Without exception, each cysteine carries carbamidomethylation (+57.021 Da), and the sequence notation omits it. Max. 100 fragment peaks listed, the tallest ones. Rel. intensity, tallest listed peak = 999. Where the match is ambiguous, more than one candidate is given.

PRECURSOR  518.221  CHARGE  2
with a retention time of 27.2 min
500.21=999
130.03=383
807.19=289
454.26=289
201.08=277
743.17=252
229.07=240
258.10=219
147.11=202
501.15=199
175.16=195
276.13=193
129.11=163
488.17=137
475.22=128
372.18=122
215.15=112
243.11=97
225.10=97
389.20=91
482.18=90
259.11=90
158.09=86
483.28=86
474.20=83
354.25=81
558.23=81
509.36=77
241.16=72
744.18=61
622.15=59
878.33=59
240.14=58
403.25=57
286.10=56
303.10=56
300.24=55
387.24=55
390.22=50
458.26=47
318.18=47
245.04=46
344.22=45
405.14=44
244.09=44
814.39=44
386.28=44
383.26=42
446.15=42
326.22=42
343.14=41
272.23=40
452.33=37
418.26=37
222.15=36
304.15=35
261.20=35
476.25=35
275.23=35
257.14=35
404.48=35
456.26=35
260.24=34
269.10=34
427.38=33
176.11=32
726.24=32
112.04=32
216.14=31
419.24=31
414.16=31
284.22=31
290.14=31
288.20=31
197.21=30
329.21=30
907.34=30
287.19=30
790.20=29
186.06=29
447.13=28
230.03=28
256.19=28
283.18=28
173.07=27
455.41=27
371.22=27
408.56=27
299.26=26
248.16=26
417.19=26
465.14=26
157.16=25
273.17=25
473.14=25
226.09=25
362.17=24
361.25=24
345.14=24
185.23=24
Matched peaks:
175.16 y1 +R
304.15 y2 +E
418.26 y3 +N
475.22 y4 +G
807.19 y7 +GQM[+15.9949]
878.33 y8 +A
158.09 b1 +[+26.0157]-M
229.07 b2 +A
414.16 b4 +GQ
157.16 y1-H2O
130.03 a1
201.08 a2
258.10 a3
476.25 y4 M+1
Candidate sequences:
#1 [+26.0157]-MAGQM[+15.9949]GNER (0.85)
Modified residues: an acetaldehyde adduct on the N-terminus and oxidation on M5 | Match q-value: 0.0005 | Observed mass: 1034.427 Da | Residues the ladder does not order: G3-Q4

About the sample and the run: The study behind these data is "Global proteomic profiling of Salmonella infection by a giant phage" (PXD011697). Species: Salmonella phage SPN3US. Cells pelleted, boiled in SDS buffer, separated on 12% SDS-PAGE, each lane cut into six slices, reduced (TCEP), alkylated (iodoacetamide), trypsin digested in gel; HPLC-ESI-MS/MS on Orbitrap Fusion Lumos. The proteins were cleaved with trypsin. MS instrument: Orbitrap Fusion Lumos. The fragment scans are low resolution (about ±0.5 m/z).